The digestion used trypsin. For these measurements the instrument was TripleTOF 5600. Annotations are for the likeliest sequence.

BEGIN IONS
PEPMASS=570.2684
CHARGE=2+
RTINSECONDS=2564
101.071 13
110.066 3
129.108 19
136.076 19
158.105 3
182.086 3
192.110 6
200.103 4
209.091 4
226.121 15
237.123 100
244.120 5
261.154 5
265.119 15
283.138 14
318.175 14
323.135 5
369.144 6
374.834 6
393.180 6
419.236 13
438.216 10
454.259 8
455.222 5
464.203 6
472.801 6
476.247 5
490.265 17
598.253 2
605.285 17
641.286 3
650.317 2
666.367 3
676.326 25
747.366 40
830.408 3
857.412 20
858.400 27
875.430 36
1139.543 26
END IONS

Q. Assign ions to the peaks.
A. 261.154 -> y2, 318.175 -> y3, 490.265 -> y5, 605.285 -> y6, 676.326 -> y7, 747.366 -> y8, 875.430 -> y9, 438.216 -> y9^2, 265.119 -> b2, 393.180 -> b3, 857.412 -> y9-H2O, 858.400 -> y9-NH3, 237.123 -> a2, 200.103 -> int. QA, 101.071 -> imm Q, 136.076 -> imm Y

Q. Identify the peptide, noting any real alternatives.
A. TYQAADATGNK, probability 99%

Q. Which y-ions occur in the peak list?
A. y2, y3, y5, y6, y7, y8 and y9.

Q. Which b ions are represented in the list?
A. b2 and b3.

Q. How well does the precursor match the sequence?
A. That is an error of -2.8 ppm, since the calculated m/z is 570.2700.